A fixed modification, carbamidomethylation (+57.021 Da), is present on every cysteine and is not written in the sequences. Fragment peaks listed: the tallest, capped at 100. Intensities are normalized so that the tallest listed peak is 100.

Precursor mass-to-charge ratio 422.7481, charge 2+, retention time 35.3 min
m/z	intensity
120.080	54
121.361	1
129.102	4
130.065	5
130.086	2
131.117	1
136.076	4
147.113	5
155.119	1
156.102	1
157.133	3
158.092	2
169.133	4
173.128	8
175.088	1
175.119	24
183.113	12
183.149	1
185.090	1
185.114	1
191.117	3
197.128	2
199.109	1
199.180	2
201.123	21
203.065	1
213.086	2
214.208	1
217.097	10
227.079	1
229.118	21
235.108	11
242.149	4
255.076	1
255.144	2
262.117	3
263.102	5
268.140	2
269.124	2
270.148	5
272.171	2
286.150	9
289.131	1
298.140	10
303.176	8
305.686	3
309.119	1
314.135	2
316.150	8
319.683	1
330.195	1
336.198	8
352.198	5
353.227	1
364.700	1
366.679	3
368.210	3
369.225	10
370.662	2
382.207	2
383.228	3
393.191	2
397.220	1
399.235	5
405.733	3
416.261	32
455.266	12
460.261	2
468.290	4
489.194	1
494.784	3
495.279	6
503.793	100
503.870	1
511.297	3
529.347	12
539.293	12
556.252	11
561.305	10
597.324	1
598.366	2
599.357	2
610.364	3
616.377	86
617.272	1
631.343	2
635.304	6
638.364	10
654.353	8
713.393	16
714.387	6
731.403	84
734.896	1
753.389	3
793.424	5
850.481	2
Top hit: IDSIIQR (very strong, 99%)
Modifications: none
Formula: C36H65N11O12
Precursor mass error: +0.3 ppm
Explained intensity: 45%
Cleavages seen: 6 of 6
Order not shown by the fragments: none
Fragment assignments: [(158.092, "y1-NH3"), (175.119, "y1"), (201.123, "a2"), (203.065, "internal-DS"), (229.118, "b2"), (242.149, "internal-IQ"), (286.150, "y2-NH3"), (298.140, "b3-H2O"), (303.176, "y2"), (316.150, "b3"), (399.235, "y3-NH3"), (416.261, "y3"), (529.347, "y4"), (598.366, "y5-H2O"), (616.377, "y5"), (713.393, "y6-H2O"), (731.403, "y6")]

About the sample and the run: Species of origin: Homo sapiens. The sample: material: L-PRF conditioned medium; extract: conditioned medium, 3 kDa ultrafiltration. Digestion of the proteins employed trypsin. The measurements used LTQ Orbitrap Elite as the mass spectrometer and HCD for fragmentation.